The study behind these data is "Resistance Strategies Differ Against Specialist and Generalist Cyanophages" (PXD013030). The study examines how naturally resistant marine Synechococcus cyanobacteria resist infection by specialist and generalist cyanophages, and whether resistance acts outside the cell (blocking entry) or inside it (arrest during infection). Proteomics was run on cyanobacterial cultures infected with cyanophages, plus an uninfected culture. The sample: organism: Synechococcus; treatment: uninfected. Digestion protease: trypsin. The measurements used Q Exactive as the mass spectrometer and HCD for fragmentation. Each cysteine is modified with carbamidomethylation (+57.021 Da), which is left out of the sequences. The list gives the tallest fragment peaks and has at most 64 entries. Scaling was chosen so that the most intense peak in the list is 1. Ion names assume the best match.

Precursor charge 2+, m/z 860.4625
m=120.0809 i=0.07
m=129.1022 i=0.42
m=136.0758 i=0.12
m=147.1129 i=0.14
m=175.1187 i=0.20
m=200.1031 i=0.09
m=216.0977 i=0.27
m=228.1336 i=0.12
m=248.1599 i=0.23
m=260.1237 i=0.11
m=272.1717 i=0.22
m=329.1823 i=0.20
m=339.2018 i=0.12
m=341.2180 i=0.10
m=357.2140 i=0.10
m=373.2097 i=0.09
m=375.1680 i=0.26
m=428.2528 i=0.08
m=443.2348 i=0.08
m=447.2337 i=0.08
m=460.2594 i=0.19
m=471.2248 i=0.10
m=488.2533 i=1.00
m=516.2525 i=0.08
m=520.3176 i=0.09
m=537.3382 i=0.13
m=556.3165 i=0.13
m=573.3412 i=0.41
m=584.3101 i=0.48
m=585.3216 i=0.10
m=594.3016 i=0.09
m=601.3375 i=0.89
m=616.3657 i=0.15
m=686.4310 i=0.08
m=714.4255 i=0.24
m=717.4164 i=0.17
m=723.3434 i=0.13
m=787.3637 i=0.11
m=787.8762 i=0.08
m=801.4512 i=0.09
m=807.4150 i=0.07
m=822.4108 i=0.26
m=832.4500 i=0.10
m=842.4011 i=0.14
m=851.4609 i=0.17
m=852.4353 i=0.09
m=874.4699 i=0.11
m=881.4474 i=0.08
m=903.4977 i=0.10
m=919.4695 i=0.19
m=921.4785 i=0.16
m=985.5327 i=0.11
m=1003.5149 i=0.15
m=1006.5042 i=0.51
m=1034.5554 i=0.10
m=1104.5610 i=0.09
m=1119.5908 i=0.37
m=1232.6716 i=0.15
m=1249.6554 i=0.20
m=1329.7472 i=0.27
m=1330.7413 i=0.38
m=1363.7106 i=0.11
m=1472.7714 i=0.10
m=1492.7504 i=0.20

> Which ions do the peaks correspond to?
129.1022 is y1-H2O+ | 147.1129 is y1+ | 248.1599 is y2+ | 339.2018 is b3-H2O+ | 357.2140 is b3+ | 373.2097 is internal TGIT | 460.2594 is a4+ | 471.2248 is b4-NH3+ | 488.2533 is b4+ | 573.3412 is a5+ | 584.3101 is b5-NH3+ | 601.3375 is b5+ | 616.3657 is y6+ | 686.4310 is a6+ | 714.4255 is b6+ | 717.4164 is y7+ | 801.4512 is b7+ | 832.4500 is y8+ | 851.4609 is prec-H2O++ | 919.4695 is y9+ | 1003.5149 is b9+ | 1006.5042 is y10+ | 1104.5610 is b10+ | 1119.5908 is y11+ | 1232.6716 is y12+ | 1363.7106 is y13+ | 1472.7714 is b14+ | 1492.7504 is y14+

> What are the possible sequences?
1) KVEMLLSSDTPTGITK, 99%

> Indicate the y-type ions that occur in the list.
y1, y2, y6, y7, y8, y9, y10, y11, y12, y13 and y14.

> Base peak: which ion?
The peak at m/z 488.2533 belongs to b4+, i.e. the first 4 residues (KVEM), charge 1+.

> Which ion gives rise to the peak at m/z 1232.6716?
The ion y12+ gives the peak at m/z 1232.6716; it corresponds to the last 12 residues (LLSSDTPTGITK), charge 1+.

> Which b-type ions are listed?
b3, b4, b5, b6, b7, b9, b10 and b14.